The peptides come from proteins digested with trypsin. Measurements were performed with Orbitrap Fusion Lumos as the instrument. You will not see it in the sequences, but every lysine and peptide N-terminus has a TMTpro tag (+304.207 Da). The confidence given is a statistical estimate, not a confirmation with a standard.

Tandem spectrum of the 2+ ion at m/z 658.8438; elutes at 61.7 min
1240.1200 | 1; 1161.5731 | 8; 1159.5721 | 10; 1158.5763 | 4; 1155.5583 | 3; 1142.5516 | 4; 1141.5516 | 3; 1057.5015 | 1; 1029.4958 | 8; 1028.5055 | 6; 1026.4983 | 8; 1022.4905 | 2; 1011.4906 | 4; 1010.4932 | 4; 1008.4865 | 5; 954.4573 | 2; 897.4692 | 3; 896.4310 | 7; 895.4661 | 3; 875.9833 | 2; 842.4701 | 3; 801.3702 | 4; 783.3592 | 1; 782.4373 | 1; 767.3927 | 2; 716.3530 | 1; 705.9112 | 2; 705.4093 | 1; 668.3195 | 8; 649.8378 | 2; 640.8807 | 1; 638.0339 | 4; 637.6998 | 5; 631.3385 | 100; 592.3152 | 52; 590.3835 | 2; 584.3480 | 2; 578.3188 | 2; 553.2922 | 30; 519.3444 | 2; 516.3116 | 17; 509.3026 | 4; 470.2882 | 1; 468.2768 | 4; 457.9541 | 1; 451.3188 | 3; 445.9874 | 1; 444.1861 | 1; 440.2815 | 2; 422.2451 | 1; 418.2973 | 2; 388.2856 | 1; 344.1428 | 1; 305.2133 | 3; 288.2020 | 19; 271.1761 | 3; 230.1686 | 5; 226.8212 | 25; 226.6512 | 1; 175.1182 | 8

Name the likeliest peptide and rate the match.
YW(+31.99)DVELR
Estimated probability: 0.90
Lower-ranked matches: none

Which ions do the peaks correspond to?
y1 at 175.1182, y2 at 288.2020, y4 at 516.3116, y5 at 631.3385, b1 at 468.2768, b3 at 801.3702, y2-NH3 at 271.1761, b3-H2O at 783.3592, a1 at 440.2815, precursor-H2O++ at 649.8378, internal-DVE at 344.1428, tag ion at 305.2133

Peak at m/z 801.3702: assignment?
m/z 801.3702 = b3; the first 3 residues (YWD), charge 1+.